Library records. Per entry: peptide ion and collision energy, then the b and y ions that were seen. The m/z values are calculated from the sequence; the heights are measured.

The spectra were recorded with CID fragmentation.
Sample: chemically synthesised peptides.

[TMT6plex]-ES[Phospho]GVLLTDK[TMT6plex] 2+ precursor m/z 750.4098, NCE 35
359.213	200	b1
376.276	999	y1
459.297	110	y6^2
491.303	200	y2
526.211	230	b2
571.307	30	y8^2
583.233	30	b3
592.350	330	y3
682.301	420	b4
705.434	450	y4
795.385	330	b5
818.518	579	y5
908.469	220	b6
917.587	60	y6
974.608	809	y7
1009.517	30	b7
1124.544	420	b8
1141.607	60	y8

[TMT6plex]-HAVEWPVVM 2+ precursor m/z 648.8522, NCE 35
249.127	50	y2
426.732	70	b5^2
445.248	220	y4
475.258	330	b6^2
524.792	699	b7^2
537.335	60	b3
574.327	999	b8^2
631.327	130	y5
666.377	100	b4
760.370	10	y6
852.457	519	b5
1048.578	130	b7

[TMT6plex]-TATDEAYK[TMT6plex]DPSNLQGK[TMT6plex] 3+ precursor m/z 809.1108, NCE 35
331.218	20	b1
376.276	30	y1
433.297	50	y2
561.356	40	y3
618.330	110	b4
669.869	50	b8^2
674.440	40	y4
727.382	999	b9^2
747.372	40	b5
775.909	20	b10^2
788.483	180	y5
818.409	20	b6
819.425	20	b11^2
839.980	30	y11^2
876.446	40	b12^2
904.501	110	y12^2
932.988	30	b13^2
962.015	10	y13^2
972.568	509	y7
981.473	10	b7
997.018	40	b14^2
1012.539	30	y14^2
1025.528	10	b15^2
1048.057	30	y15^2
1087.594	30	y8
1453.757	30	b9

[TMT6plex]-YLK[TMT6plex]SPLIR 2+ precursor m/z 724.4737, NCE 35
288.203	100	y2
393.234	330	b1
401.287	20	y3
471.819	50	y6^2
475.807	90	b4^2
498.340	270	y4
506.318	320	b2
524.334	60	b5^2
528.361	250	y7^2
580.876	639	b6^2
585.372	290	y5
637.418	999	b7^2
863.576	330	b3
942.630	450	y6
950.608	250	b4
1055.714	430	y7
1160.744	270	b6
1273.828	729	b7

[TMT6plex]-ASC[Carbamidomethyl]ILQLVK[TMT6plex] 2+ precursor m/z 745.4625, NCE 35
301.207	190	b1
358.747	40	y4^2
376.276	999	y1
388.239	100	b2
471.831	10	y6^2
475.344	460	y2
548.270	320	b3
551.846	10	y7^2
588.428	450	y3
595.362	60	y8^2
661.354	440	b4
716.487	879	y4
774.438	360	b5
829.571	509	y5
902.497	460	b6
942.655	210	y6
1015.581	519	b7
1102.686	130	y7
1114.649	649	b8
1189.718	230	y8

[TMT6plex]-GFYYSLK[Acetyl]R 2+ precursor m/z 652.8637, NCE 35
273.174	200	y4^2
287.192	250	b1
345.224	150	y2
434.260	370	b2
458.309	140	y3
509.771	30	y7^2
545.341	280	y4
565.808	40	b7^2
597.323	529	b3
708.404	430	y5
760.387	609	b4
847.419	769	b5
871.467	589	y6
960.503	999	b6
1018.536	330	y7
1130.608	939	b7

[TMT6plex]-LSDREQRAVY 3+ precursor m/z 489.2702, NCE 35
182.081	119	y1
343.254	48	b1
351.211	166	b4^2
415.732	262	b5^2
430.286	48	b2
461.249	999	y7^2
479.761	48	b6^2
508.288	24	y4
545.313	523	b3
557.812	24	b7^2
562.278	119	y9^2
636.346	166	y5
642.865	24	b9^2
765.389	71	y6